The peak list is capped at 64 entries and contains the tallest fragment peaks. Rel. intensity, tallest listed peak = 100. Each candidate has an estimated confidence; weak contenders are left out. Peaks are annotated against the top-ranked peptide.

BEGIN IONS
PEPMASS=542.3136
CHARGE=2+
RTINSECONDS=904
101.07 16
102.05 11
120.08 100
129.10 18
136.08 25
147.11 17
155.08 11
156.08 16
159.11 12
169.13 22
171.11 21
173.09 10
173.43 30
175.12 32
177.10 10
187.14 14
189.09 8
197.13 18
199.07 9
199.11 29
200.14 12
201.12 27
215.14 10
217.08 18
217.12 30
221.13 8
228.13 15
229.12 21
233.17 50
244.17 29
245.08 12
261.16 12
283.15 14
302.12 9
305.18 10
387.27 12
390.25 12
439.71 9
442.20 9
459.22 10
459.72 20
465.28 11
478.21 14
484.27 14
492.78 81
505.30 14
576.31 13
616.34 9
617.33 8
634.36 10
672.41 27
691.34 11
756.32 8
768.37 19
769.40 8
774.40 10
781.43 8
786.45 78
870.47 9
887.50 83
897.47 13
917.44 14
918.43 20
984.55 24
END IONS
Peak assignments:
- 175.12: y1 +R
- 387.27: y3 +LV
- 672.41: y6 +EGV
- 786.45: y7 +N
- 887.50: y8 +T
- 984.55: y9 +P
- 492.78: y9^2+
- 197.13: b2 +VP
- 870.47: y8-17
- 484.27: y9-17^2+
- 169.13: a2
- 102.05: E immonium
Candidate sequences:
* VPTNEGVLVR (99%)
Theoretical neutral mass: 1082.6084 Da | Error: +3.9 ppm | Matched intensity: 32% | Bonds covered: 6 of 9 | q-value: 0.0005 | Observed mass: 1082.613 Da

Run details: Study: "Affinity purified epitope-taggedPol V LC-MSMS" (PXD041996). Taxon: Arabidopsis thaliana. Anti-FLAG affinity purification of Pol V from T87 cells, anion exchange, filter-aided urea/IAA processing, trypsin digestion; C18 nanoLC 60 min gradient, Q Exactive data-dependent top 10 HCD. Conditions of this sample: strain: T87 cell line; material: cultured cells; genotype: stably expressing 3xFLAG-10xHis-NRPE1 and GFP; extract: anti-FLAG affinity purified Pol V complex; medium: JPL3 medium. Cleavage enzyme: trypsin. Measured on Q Exactive (HCD).